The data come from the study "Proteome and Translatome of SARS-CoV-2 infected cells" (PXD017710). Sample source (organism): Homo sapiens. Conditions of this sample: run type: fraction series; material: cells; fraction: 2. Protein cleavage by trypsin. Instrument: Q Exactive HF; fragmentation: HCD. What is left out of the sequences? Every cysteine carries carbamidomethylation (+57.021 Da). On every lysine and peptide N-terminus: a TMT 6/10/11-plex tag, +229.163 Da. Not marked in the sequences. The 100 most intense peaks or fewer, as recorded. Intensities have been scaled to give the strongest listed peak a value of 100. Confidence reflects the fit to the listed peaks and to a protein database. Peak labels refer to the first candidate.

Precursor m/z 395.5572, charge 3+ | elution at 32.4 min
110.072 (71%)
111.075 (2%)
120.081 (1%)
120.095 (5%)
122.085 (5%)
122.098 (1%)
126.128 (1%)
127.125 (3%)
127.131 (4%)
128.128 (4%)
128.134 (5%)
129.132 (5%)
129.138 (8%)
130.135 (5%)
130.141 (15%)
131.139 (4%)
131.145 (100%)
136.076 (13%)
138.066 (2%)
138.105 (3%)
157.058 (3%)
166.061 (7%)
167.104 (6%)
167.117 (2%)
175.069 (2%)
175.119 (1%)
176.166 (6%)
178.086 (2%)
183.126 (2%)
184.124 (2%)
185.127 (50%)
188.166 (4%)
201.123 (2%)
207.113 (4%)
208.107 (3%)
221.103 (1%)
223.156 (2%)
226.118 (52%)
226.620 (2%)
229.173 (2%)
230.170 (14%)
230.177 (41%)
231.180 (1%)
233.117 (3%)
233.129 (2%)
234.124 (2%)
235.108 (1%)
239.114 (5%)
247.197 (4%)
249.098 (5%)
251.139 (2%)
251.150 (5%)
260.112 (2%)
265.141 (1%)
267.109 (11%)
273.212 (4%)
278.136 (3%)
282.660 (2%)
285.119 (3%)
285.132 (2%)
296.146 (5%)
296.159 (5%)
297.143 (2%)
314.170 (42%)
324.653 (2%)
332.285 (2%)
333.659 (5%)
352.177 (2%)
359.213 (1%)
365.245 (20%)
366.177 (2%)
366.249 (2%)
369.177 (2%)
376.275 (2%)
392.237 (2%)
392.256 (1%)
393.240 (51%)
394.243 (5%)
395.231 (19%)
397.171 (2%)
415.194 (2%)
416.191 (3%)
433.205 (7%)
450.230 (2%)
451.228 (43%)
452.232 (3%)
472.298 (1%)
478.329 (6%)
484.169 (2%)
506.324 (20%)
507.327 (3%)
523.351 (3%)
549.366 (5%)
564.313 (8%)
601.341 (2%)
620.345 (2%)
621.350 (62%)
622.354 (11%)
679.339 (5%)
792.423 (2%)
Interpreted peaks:
120.081: immonium F
126.128: reporter
127.125: reporter
127.131: reporter
128.128: reporter
128.134: reporter
129.132: reporter
129.138: reporter
130.135: reporter
130.141: reporter
131.139: reporter
131.145: reporter
136.076: immonium Y
175.119: y(1)
226.118: y(3)^2+
226.620: y(3)^2+ 13C
230.170: intact tag
282.660: y(4)^2+
359.213: b(1)
451.228: y(3)
452.232: y(3) 13C
564.313: y(4)
621.350: b(3)
622.354: b(3) 13C
Peptide: EVYLFER
Assignment confidence: 25%
Lower-ranked matches: none
Precursor neutral mass: 1183.650 Da